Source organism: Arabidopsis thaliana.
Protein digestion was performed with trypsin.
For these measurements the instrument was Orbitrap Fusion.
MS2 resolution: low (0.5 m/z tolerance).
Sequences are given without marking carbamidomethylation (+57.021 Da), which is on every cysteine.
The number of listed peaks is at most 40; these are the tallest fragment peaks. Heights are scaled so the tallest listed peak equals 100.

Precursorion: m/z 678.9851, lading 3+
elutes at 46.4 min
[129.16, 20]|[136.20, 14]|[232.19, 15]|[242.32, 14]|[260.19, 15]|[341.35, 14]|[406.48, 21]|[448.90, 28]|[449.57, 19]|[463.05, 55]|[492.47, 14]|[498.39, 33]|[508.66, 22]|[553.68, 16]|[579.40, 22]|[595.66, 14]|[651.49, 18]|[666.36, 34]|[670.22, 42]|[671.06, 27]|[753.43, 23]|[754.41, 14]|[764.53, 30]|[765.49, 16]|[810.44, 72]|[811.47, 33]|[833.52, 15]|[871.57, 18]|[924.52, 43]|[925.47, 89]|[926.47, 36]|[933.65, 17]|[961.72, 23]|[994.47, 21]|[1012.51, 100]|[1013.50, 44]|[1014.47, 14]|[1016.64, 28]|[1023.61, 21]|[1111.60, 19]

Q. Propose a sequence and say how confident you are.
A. LGPVHFICVSDGSSSSEEK (confidence 99%)

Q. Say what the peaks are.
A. y1-H2O (129.16); b8^2 or y9^2 (463.05); y5 (579.40); b6 (651.49); y6 (666.36); y7 (753.43); y7 iso1 (754.41); b7 (764.53); b7 iso1 (765.49); y8 (810.44); y8 iso1 (811.47); b17-H2O^2 (871.57); b8 (924.52); y9 (925.47); y9 iso1 (926.47); y18^2 (961.72); y10-H2O (994.47); y10 (1012.51); y10 iso1 (1013.50); b9 (1023.61); y11 (1111.60)

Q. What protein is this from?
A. Probable histone-arginine methyltransferase 1.3 (PRMT13, Q84W92), residues 69 to 87; it is shared, with other genes numbering 2.

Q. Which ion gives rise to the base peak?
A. m/z 1012.51 = y10; the last 10 residues (SDGSSSSEEK), charge 1+.

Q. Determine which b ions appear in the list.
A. b6, b7, b8 and b9.